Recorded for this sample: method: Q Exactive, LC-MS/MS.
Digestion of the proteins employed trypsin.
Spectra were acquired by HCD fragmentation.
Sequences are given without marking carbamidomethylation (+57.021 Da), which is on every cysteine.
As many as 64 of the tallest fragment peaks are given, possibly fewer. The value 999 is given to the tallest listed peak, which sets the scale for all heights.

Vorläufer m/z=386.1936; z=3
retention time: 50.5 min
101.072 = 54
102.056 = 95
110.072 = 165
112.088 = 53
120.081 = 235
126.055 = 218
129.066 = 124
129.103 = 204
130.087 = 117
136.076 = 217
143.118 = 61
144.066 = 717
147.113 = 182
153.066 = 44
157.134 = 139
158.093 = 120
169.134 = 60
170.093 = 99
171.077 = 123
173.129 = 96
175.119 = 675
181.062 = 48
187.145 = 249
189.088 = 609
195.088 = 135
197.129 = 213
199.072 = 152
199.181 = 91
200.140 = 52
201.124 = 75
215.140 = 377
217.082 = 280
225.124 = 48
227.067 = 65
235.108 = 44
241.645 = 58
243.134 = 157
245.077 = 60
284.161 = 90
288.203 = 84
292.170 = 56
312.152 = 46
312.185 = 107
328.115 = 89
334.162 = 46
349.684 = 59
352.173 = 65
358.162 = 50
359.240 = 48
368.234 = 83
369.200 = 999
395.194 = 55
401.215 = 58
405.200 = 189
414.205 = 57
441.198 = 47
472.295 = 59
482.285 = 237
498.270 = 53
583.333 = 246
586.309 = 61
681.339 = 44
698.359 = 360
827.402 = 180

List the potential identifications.
DTLEN[Deamidated]TIGHR, probability 99%

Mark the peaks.
175.119  y1
369.200  y3
482.285  y4
241.645  y4 2+
583.333  y5
292.170  y5 2+
698.359  y6
349.684  y6 2+
827.402  y7
414.205  y7 2+
217.082  b2
158.093  y1-NH3
352.173  y3-NH3
681.339  y6-NH3
405.200  y7-H2O 2+
199.072  b2-H2O
441.198  b4-H2O
189.088  a2
187.145  int(TL-CO)
195.088  int(GH)
197.129  int(TL-H2O)
215.140  int(TL)
225.124  int(LE-H2O)
227.067  int(EN[Deamidated]-H2O)
243.134  int(LE)
245.077  int(EN[Deamidated])
358.162  int(LEN[Deamidated])
102.056  immonium E
110.072  immonium H
112.088  immonium R-NH3